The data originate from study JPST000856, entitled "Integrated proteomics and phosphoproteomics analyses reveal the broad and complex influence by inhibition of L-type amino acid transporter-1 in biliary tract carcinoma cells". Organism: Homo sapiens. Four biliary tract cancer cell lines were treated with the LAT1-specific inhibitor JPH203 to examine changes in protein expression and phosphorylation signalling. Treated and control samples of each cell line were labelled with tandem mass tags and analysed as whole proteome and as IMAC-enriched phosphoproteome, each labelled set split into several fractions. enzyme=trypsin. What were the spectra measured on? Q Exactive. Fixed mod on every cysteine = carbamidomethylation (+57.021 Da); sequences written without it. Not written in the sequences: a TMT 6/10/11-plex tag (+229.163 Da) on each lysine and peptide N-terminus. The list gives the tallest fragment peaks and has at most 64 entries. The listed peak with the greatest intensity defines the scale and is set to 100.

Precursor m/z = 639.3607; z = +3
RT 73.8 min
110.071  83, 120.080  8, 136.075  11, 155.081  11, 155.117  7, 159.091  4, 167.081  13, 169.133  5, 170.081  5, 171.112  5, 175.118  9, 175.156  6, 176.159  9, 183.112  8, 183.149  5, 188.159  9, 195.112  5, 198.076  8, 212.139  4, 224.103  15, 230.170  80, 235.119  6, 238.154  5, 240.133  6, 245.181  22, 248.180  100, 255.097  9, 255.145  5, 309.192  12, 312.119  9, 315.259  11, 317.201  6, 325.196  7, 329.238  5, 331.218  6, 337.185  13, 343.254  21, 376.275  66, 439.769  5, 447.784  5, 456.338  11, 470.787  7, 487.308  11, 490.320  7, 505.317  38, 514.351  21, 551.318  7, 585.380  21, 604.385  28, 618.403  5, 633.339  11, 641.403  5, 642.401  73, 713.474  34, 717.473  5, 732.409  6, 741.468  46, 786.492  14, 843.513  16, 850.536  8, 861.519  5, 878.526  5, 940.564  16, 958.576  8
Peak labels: H immonium 110.071 | whole tag 230.170 | b4 642.401 | y1 376.275 | b5 741.468 | y2 505.317 | a5 713.474 | y3 604.385 | b1 343.254 | b3 585.380 | y6-H3PO4 843.513 | y7-H3PO4 940.564 | y5-H3PO4 786.492 | a1 315.259 | b2 456.338 | y2-H2O 487.308 | PG internal 155.081 | a6 850.536 | b9-H3PO4(2+) 551.318 | y7-H3PO4(2+) 470.787 | HP internal 235.119 | b6 878.526 | y4 717.473 | b6(2+) 439.769
Candidate: LIEGVHPGS[Phospho]LVEK, near certain
Molecular formula: C78[13C]8H145N18[15N]2O26P; Monoisotopic mass: 1915.0586 Da; Cleavages seen: 10 of 12; Order not fixed by the main ion series: P7-S9